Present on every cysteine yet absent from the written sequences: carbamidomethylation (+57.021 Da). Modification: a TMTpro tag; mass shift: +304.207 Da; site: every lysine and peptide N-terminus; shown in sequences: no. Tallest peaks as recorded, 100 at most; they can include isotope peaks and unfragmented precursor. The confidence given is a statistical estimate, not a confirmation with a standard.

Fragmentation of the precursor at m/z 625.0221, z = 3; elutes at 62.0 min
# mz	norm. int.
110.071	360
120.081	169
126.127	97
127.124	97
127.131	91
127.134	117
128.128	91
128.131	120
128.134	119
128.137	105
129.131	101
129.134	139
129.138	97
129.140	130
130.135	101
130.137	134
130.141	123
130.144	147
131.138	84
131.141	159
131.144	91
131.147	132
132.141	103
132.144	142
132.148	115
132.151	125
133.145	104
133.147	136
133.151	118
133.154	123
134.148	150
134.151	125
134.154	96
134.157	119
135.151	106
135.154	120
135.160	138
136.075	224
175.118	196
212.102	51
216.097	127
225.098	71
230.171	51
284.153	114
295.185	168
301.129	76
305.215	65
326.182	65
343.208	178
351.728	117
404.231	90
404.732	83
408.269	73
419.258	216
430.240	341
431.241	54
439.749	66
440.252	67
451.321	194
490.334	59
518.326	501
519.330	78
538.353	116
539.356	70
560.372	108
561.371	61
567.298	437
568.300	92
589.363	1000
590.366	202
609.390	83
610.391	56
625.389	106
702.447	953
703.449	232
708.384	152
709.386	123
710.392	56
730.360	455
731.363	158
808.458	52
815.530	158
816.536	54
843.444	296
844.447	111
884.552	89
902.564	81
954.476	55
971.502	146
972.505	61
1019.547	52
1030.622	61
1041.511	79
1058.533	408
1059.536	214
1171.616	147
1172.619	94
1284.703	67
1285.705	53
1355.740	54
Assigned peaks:
* 175.118 = y1
* 343.208 = y3
* 430.240 = y4
* 567.298 = y5
* 284.153 = y5^2
* 730.360 = y6
* 843.444 = y7
* 971.502 = y8
* 1058.533 = y9
* 1171.616 = y10
* 1284.703 = y11
* 1355.740 = y12
* 419.258 = b1
* 518.326 = b2
* 589.363 = b3
* 702.447 = b4
* 815.530 = b5
* 902.564 = b6
* 1030.622 = b7
* 326.182 = y3-NH3
* 954.476 = y8-NH3
* 1041.511 = y9-NH3
* 884.552 = b6-H2O
* 490.334 = a2
* 216.097 = int SQ
* 225.098 = int HS
* 301.129 = int YH
* 110.071 = Imm-H
* 136.075 = Imm-Y
* 305.215 = whole tag
* 126.127 = tag reporter
* 127.124 = tag reporter
* 127.131 = tag reporter
* 127.134 = tag reporter
* 128.128 = tag reporter
* 128.131 = tag reporter
* 128.134 = tag reporter
* 128.137 = tag reporter
* 129.131 = tag reporter
* 129.134 = tag reporter
* 129.138 = tag reporter
* 129.140 = tag reporter
* 130.135 = tag reporter
* 130.137 = tag reporter
* 130.141 = tag reporter
* 130.144 = tag reporter
* 131.138 = tag reporter
* 131.141 = tag reporter
* 131.144 = tag reporter
* 131.147 = tag reporter
* 132.141 = tag reporter
* 132.144 = tag reporter
* 132.148 = tag reporter
* 132.151 = tag reporter
* 133.145 = tag reporter
* 133.147 = tag reporter
* 133.151 = tag reporter
* 133.154 = tag reporter
* 134.148 = tag reporter
* 134.151 = tag reporter
* 134.154 = tag reporter
* 134.157 = tag reporter
* 135.151 = tag reporter
* 135.154 = tag reporter
* 135.160 = tag reporter
* 431.241 = y4+i
* 519.330 = b2+i
* 568.300 = y5+i
* 590.366 = b3+i
* 703.449 = b4+i
* 731.363 = y6+i
* 816.536 = b5+i
* 844.447 = y7+i
* 972.505 = y8+i
* 1059.536 = y9+i
* 1172.619 = y10+i
* 1285.705 = y11+i
Top candidate: NVALLSQLYHSPAR [0.99]
PTMs: only the fixed ones
Calculated monoisotopic mass: 1872.0542 Da
Error: -5.2 ppm
Intensity explained: 85%
Organism: Homo sapiens
Measured neutral mass: 1872.044 Da
Residues the ladder does not order: P12-A13

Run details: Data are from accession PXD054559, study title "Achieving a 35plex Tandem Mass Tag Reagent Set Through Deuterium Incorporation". The sample was obtained from Homo sapiens. Experimental condition: material: cells. The peptides come from proteins digested with trypsin. Fragmentation type: HCD.